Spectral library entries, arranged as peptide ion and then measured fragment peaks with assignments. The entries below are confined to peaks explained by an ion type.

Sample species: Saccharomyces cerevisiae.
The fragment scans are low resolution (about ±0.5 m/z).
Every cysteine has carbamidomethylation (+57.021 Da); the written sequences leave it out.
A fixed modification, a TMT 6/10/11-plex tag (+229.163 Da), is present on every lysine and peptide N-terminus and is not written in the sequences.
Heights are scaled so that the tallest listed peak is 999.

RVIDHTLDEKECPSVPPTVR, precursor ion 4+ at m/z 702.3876
* 357.32;867 = b4++
* 454.22;47 = y4-H2O
* 532.98;49 = b7++
* 556.24;67 = b10+++
* 569.36;277 = y5
* 590.49;220 = b8++
* 599.16;146 = b11+++
* 652.60;188 = b12+++
* 654.89;59 = b9++
* 713.57;113 = b4
* 740.98;154 = y11-H2O++ or b15-H2O+++
* 746.97;110 = b15+++
* 750.15;59 = y11++
* 814.72;222 = y12++
* 852.50;138 = y8
* 872.30;138 = y13++
* 878.31;51 = b19+++
* 928.84;140 = y14++
* 1047.94;999 = y16++
* 1119.94;68 = b15++
Probability: 99%

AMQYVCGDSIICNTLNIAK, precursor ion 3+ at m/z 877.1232
* 376.19;142 = y1
* 447.26;291 = y2
* 448.30;42 = y2 iso1
* 668.81;74 = b10-H2O++
* 674.45;136 = y4
* 675.42;47 = y4 iso1
* 787.51;70 = y5
* 788.42;38 = y5 iso1
* 822.32;72 = b5
* 823.42;36 = b5 iso1
* 921.82;72 = b14++
* 969.86;170 = b15-H2O++ or b15-NH3++
* 982.57;36 = b6
* 1092.50;999 = b17++
* 1118.94;125 = b18-H2O++ or b18-NH3++
* 1128.03;340 = b18++
* 1162.49;47 = y8
* 1354.60;45 = b10
* 1355.57;35 = b10 iso1
Probability: 99%

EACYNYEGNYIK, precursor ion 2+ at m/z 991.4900
* 376.20;818 = y1
* 430.26;317 = b2
* 489.29;440 = y2
* 590.11;465 = b3
* 652.38;311 = y3
* 823.45;942 = y5
* 867.36;859 = b5
* 952.34;369 = y6
* 982.91;967 = parent-H2O++
* 1002.48;251 = a6
* 1030.56;500 = b6
* 1115.51;675 = y7
* 1159.38;724 = b7
* 1160.22;285 = b7 iso1
* 1229.71;622 = y8
* 1392.70;357 = y9
* 1493.58;618 = b10
* 1552.69;434 = y10
* 1606.69;999 = b11
* 1607.58;178 = b11 iso1
* 1623.75;742 = y11
Probability: 99%

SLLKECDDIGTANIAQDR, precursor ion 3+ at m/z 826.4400
* 430.27;34 = b2
* 450.96;35 = b4++
* 515.71;108 = b5++
* 653.30;565 = b7++
* 710.69;999 = b8++
* 716.44;46 = y6
* 787.44;39 = y7
* 795.43;48 = b10++
* 938.98;224 = b13++
* 945.43;134 = y9
* 946.48;74 = y9 iso1
* 968.33;55 = y15++
* 995.49;115 = b14++
* 1024.75;40 = y16++
* 1058.56;234 = y10
* 1173.56;144 = y11
* 1174.58;92 = y11 iso1
Probability: 99%